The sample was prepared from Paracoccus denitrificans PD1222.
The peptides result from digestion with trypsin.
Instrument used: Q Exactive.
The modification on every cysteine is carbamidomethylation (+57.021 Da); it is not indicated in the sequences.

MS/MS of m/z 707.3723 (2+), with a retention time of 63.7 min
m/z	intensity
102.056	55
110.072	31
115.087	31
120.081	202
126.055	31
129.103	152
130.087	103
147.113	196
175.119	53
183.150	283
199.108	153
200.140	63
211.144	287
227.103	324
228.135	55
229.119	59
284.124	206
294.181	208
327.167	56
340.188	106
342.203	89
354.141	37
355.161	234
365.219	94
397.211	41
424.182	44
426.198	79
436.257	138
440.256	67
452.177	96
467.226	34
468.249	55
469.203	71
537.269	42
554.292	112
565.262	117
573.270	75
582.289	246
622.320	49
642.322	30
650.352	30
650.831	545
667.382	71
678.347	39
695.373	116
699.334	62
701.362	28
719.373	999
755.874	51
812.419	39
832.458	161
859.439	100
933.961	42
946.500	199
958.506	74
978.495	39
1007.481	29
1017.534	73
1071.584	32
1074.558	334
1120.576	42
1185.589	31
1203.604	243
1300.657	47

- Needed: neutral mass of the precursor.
  1412.730 Da, calculated as (m/z − 1.00728) × 2.

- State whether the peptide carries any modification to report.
  Negative.

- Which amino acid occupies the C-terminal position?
  It is lysine (K).

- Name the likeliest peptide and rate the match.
  LPEGANLPGEAAFK
How sure: 0.99

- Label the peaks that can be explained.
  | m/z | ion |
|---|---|
| 719.373 | y7 |
| 650.831 | y13^2+ |
| 1074.558 | y11 |
| 227.103 | internal-PE |
| 211.144 | b2 |
| 183.150 | a2 |
| 582.289 | b6 |
| 1203.604 | y12 |
| 355.161 | internal-PEGA |
| 294.181 | y2 |
| 284.124 | internal-PEG |
| 120.081 | imm. F |
| 946.500 | y9 |
| 147.113 | y1 |
| 832.458 | y8 |
| 199.108 | internal-PE-CO |
| 129.103 | y1-H2O |
| 436.257 | y4 |
| 565.262 | b6-NH3 |
| 695.373 | b7 |
| 554.292 | a6 |
| 340.188 | b3 |
| 130.087 | y1-NH3 |
| 365.219 | y3 |
| 426.198 | internal-PGEAA |
| 573.270 | internal-PGEAAF |
| 1017.534 | y10 |
| 469.203 | internal-PEGAN |
| 667.382 | a7 |
| 200.140 | internal-NL-CO |
| 468.249 | b5 |
| 102.056 | imm. E |
| 228.135 | internal-NL |
| 622.320 | y6 |
| 1300.657 | y13 |
| 397.211 | b4 |
| 678.347 | b7-NH3 |
| 978.495 | b10 |
| 1185.589 | y12-H2O |
| 642.322 | y13-NH3^2+ |
| 701.362 | y7-H2O |

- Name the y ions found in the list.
  y1, y2, y3, y4, y6, y7, y8, y9, y10, y11, y12 and y13.

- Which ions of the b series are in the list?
  b2, b3, b4, b5, b6, b7 and b10.